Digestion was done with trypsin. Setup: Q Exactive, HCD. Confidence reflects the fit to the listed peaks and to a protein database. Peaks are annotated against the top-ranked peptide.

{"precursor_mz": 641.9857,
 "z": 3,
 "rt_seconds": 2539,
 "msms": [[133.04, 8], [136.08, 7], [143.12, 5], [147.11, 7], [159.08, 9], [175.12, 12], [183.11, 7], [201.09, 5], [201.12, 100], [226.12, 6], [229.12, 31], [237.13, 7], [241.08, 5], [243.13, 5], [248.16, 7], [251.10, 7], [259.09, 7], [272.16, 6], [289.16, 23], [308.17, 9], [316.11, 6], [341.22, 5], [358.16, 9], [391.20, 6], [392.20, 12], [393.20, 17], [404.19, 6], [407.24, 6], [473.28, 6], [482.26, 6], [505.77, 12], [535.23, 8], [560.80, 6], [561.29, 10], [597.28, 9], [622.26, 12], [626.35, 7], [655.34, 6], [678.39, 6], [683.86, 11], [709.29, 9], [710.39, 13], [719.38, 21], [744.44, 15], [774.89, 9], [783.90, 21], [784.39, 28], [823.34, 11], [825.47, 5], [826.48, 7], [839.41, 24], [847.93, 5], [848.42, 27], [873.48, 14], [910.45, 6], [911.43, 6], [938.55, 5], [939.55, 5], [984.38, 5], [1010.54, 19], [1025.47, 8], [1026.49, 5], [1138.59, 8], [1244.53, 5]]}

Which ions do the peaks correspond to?
159.08	int(GT)
175.12	y1
201.09	int(EA)
201.12	a2
229.12	b2
241.08	int(EE-H2O)
243.13	int(LE)
259.09	int(EE)
272.16	int(GTL)
316.11	int(EAN[+0.9840])
358.16	b3
473.28	y4
505.77	y9++
560.80	y10-H2O++
561.29	y10-NH3++
626.35	y11++
683.86	y12++
719.38	y13++
744.44	y7
774.89	y14-H2O++
783.90	y14++
839.41	y15-H2O++
848.42	y15++
873.48	y8
1010.54	y9
1138.59	y10

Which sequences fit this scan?
DLEEAN[+0.9840]IQHEGTLANLR (0.95)